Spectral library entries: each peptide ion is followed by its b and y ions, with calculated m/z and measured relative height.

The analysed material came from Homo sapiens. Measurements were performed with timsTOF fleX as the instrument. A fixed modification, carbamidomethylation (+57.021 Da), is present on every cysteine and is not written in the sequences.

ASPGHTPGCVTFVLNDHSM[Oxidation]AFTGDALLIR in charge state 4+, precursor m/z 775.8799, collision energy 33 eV
288.203[547] "y2";
401.287[428] "y3";
433.185[531] "b9^2";
450.210[484] "b5";
482.719[674] "b10^2";
503.290[476] "y9^2";
514.371[420] "y4";
533.243[190] "b11^2";
538.809[682] "y10^2";
551.257[95] "b6";
585.408[285] "y5";
606.777[531] "b12^2";
656.311[460] "b13^2";
700.435[444] "y6";
705.331[198] "b8";
724.372[166] "y13^2";
757.457[357] "y7";
838.907[484] "y15^2";
858.504[650] "y8";
865.362[325] "b9";
895.449[999] "y16^2";
944.983[563] "y17^2";
964.431[174] "b10";
1018.517[507] "y18^2";
1048.470[349] "b20^2";
1065.478[452] "b11";
1069.041[460] "y19^2";
1076.610[293] "y10";
1122.004[373] "b21^2";
1201.039[452] "b23^2";
1223.645[71] "y11"

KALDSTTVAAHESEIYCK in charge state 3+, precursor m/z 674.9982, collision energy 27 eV
470.207[427] "y3";
533.237[517] "y8^2";
612.815[999] "b12^2";
799.365[292] "y6";
912.428[438] "y16^2";
928.408[550] "y7";
947.946[864] "y17^2";
958.520[505] "b10";
1207.541[685] "y10"

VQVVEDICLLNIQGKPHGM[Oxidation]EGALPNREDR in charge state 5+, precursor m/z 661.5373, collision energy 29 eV
327.203[278] "b3";
670.341[430] "b6";
680.817[486] "y12^2";
783.425[721] "b7";
797.873[749] "y14^2";
943.455[472] "b8";
954.461[680] "y17^2";
1068.024[694] "y19^2";
1261.124[999] "y22^2"

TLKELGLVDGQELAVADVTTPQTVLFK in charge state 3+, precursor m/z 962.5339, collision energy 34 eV
567.332[872] "y10^2";
819.459[981] "b16^2";
832.493[363] "y7";
876.973[400] "b17^2";
933.540[908] "y8";
977.031[908] "b19^2";
1016.534[999] "y19^2";
1034.588[654] "y9";
1248.683[182] "y11"

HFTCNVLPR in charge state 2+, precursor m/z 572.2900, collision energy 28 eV
285.135[635] "b2";
385.256[801] "y3";
484.324[520] "y4";
546.213[603] "b4";
598.367[697] "y5";
660.256[884] "b5";
758.398[614] "y6";
759.324[302] "b6";
859.445[937] "y7";
872.408[562] "b7";
969.461[260] "b8";
1006.514[999] "y8"

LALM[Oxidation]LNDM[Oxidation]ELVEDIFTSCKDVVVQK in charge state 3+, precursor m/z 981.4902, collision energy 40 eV
298.213[412] "b3";
445.248[474] "b4";
473.308[628] "y4";
558.332[474] "b5";
572.377[360] "y5";
582.308[463] "y10^2";
655.842[598] "y11^2";
672.375[360] "b6";
712.384[803] "y12^2";
834.419[793] "y14^2";
975.529[844] "y8";
1005.017[371] "y17^2";
1062.561[762] "y9";
1063.480[144] "b9";
1078.534[999] "y18^2";
1176.564[134] "b10";
1193.069[566] "y20^2";
1249.611[608] "y21^2";
1323.129[494] "y22^2";
1334.650[494] "b23^2"

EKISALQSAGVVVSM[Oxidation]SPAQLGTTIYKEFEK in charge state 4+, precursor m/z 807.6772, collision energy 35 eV
423.224[244] "y3";
458.261[429] "b4";
493.269[555] "b10^2";
552.266[340] "y4";
641.872[807] "b13^2";
642.382[540] "b6";
812.933[725] "y14^2";
856.449[281] "y15^2";
928.510[74] "b9";
929.966[400] "y16^2";
973.482[999] "y17^2";
985.531[244] "b10";
1023.017[414] "y18^2"

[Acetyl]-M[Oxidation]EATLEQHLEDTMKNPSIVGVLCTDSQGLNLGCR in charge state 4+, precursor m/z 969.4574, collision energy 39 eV
392.171[888] "y3";
505.255[999] "y4";
619.298[555] "y5";
690.803[694] "y12^2";
732.382[638] "y6";
789.404[153] "y7";
861.366[139] "b7";
915.406[985] "b15^2";
917.462[721] "y8";
1004.494[500] "y9";
1007.448[819] "b17^2";
1119.521[139] "y10";
1142.035[708] "b20^2";
1191.569[860] "b21^2";
1220.569[736] "y11";
1380.599[458] "y12"

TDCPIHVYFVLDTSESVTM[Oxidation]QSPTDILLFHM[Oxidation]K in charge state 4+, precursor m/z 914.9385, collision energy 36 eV
294.148[272] "y2";
377.113[201] "b3";
431.207[319] "y3";
567.258[426] "b9^2";
578.276[296] "y4";
587.249[225] "b5";
616.792[284] "b10^2";
659.347[230] "y11^2";
673.334[396] "b11^2";
691.360[508] "y5";
724.308[301] "b6";
730.848[443] "b12^2";
781.371[420] "b13^2";
796.894[999] "y13^2";
804.444[431] "y6";
823.377[254] "b7";
824.887[195] "b14^2";
847.418[461] "y14^2";
889.409[313] "b15^2";
896.952[372] "y15^2";
932.925[431] "b16^2";
940.468[467] "y16^2";
986.440[266] "b8";
1004.990[337] "y17^2";
1032.555[148] "y8";
1048.506[319] "y18^2";
1099.029[266] "y19^2";
1133.508[201] "b9";
1133.602[278] "y9";
1156.543[384] "y20^2";
1213.085[307] "y21^2";
1214.046[195] "b21^2";
1230.655[378] "y10";
1232.577[278] "b10";
1262.572[266] "b22^2";
1345.661[142] "b11"

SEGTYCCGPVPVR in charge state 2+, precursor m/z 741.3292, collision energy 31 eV
217.082[580] "b2";
371.240[904] "y3";
375.151[828] "b4";
538.214[999] "b5";
624.383[523] "y6";
698.245[428] "b6";
784.413[561] "y7";
858.276[466] "b7";
915.297[571] "b8";
944.444[676] "y8";
1012.350[114] "b9";
1107.507[380] "y9";
1111.418[628] "b10";
1208.555[714] "y10";
1265.577[561] "y11";
1307.539[86] "b12"